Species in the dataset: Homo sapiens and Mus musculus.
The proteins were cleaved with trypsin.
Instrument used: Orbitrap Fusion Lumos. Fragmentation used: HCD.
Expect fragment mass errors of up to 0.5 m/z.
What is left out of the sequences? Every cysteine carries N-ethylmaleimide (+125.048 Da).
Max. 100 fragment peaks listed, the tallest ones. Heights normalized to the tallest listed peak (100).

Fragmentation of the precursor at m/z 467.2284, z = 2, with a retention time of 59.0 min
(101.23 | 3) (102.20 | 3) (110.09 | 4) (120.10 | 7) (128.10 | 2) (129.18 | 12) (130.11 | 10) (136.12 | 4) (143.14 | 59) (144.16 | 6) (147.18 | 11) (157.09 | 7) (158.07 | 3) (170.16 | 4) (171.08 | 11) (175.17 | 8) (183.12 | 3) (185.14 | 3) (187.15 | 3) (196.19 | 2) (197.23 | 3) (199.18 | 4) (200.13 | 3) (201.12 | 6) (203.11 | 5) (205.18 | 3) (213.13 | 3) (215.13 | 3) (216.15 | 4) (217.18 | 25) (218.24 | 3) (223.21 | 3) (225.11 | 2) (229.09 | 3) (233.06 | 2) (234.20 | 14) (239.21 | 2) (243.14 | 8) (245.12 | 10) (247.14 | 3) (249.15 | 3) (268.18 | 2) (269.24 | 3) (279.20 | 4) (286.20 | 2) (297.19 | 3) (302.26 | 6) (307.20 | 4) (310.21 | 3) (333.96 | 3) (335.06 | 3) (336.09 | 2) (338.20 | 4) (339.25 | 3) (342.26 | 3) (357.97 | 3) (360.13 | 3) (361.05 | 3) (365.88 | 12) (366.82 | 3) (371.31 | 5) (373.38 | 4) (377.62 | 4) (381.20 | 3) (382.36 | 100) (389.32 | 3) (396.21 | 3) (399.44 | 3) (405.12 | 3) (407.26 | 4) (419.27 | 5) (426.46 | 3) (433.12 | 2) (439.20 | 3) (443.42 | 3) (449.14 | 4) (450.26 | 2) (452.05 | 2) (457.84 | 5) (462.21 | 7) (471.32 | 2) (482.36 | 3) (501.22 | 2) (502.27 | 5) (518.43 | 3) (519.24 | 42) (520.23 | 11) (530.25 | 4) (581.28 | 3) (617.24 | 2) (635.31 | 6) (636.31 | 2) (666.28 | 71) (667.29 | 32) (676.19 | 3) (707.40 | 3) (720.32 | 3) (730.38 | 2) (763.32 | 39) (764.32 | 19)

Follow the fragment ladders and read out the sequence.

From precursor m/z 467.2284 and charge 2+, the neutral mass comes to 932.442 Da.

For the y series, read from the C-terminus and start from water plus a proton (19.018):
y1 147.18: +128.16 = K/Q
y2 234.20: +87.02 = S
y3 462.21: +228.01 = C(+125.05)
y4 519.24: +57.03 = G
y5 666.28: +147.04 = F
y6 763.32: +97.04 = P
Step from the last y ion to MH+: 170.13 = perhaps A + V, or G + L/I (order unknown)

Starting from a proton (1.007), the b series reads from the N-terminus:
b2 171.08: +170.07 = perhaps A + V, or G + L/I (order unknown)
b3 268.18: +97.10 = P

Putting the steps together: (170.07 Da)PFGCS(K/Q). This is not a full sequence.

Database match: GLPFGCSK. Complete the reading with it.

170.07 Da is GL, whose residues add up to 170.106.
The peptide's calculated mass is 932.443 Da.

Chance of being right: 99%
Fragment assignments: 120.10 = imm(F); 129.18 = y1-H2O; 143.14 = a2; 147.18 = y1; 171.08 = b2; 216.15 = y2-H2O; 217.18 = y2-NH3; 234.20 = y2; 268.18 = b3; 382.36 = y6 2+; 462.21 = y3; 501.22 = y4-H2O; 519.24 = y4; 520.23 = y4 isotope; 666.28 = y5; 667.29 = y5 isotope; 763.32 = y6; 764.32 = y6 isotope